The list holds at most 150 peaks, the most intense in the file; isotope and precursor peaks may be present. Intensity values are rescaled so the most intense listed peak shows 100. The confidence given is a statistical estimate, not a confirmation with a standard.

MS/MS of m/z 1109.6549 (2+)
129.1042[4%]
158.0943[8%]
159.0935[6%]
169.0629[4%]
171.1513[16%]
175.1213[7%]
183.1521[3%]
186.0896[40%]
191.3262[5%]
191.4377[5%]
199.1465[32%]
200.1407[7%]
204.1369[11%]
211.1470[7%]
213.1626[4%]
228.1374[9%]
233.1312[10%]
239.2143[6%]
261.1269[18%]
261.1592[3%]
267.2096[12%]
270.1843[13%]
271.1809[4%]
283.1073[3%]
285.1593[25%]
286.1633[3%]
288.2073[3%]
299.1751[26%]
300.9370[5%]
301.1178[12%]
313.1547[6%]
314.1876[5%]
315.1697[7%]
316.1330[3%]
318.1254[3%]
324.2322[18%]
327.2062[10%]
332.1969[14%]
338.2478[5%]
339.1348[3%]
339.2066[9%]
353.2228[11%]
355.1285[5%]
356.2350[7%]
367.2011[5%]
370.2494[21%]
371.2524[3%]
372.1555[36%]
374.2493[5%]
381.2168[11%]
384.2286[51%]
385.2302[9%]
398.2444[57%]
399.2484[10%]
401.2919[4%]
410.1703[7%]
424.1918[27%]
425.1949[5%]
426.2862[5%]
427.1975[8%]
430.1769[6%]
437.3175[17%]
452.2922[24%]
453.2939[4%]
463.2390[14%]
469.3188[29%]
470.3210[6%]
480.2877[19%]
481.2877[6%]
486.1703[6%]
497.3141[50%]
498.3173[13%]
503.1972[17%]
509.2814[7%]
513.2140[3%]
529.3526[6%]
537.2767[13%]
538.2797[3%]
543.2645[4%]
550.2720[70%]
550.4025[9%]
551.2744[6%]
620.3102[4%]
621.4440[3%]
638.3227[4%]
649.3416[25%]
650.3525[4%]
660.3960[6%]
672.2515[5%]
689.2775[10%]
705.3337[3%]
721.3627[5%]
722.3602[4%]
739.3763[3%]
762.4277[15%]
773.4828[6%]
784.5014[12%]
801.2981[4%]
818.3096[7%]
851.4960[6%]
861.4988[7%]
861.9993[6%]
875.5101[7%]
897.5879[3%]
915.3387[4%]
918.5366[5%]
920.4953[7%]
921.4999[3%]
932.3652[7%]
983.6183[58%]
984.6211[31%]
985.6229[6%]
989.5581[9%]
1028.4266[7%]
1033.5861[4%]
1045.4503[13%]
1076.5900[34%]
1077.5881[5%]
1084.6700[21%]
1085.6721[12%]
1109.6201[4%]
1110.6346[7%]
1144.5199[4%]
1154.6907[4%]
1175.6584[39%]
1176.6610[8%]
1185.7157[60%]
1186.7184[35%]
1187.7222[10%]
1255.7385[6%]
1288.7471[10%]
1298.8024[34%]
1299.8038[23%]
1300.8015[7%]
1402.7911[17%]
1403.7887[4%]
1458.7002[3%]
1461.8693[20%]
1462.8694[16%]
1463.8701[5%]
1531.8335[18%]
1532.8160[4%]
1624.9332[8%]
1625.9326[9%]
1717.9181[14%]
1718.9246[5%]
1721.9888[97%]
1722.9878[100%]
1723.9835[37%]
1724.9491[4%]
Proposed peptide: VVANLPYYITTPILMQLLR
P(correct): 0.99
Formula: C105H172N24O26S | Monoisotopic mass: 2217.2595 Da | Intensity explained: 56% | Cleavages seen: 16 of 18 | Stretches of unproven order: P12-I13
Annotation: y1-NH3 at 158.0943; a2 at 171.1513; y1 at 175.1213; b2 at 199.1465; b3 at 270.1843; y2-NH3 at 271.1809; internal VAN at 285.1593; internal VAN isotope at 286.1633; y2 at 288.2073; internal ANL at 299.1751; internal PIL at 324.2322; a4 at 356.2350; b4-NH3 at 367.2011; b4 at 384.2286; b4 isotope at 385.2302; internal VANL at 398.2444; internal VANL isotope at 399.2484; y3 at 401.2919; internal PYY at 424.1918; internal PYY isotope at 425.1949; a5 at 469.3188; a5 isotope at 470.3210; b5-NH3 at 480.2877; b5-NH3 isotope at 481.2877; b5 at 497.3141; b5 isotope at 498.3173; y4 at 529.3526; internal LPYY at 537.2767; internal LPYY isotope at 538.2797; internal PYYIT at 638.3227; y5 at 660.3960; internal PYYITT at 739.3763; y6 at 773.4828; y14^2 at 861.4988; y14^2 isotope at 861.9993; b8 at 920.4953; b8 isotope at 921.4999; y8 at 983.6183; y8 isotope at 984.6211; y8 2nd isotope at 985.6229; b9 at 1033.5861; y9 at 1084.6700; y9 isotope at 1085.6721; y10 at 1185.7157; y10 isotope at 1186.7184; y10 2nd isotope at 1187.7222; y11 at 1298.8024; y11 isotope at 1299.8038; y11 2nd isotope at 1300.8015; y12 at 1461.8693; y12 isotope at 1462.8694; y12 2nd isotope at 1463.8701; y13 at 1624.9332; y13 isotope at 1625.9326; y14 at 1721.9888; y14 isotope at 1722.9878; y14 2nd isotope at 1723.9835

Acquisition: Sample details: material: bacterial cells; medium: meat simulation medium; time: exponential growth phase. Cleaved with trypsin. For these measurements the instrument was Q Exactive HF-X and fragmentation was done by HCD.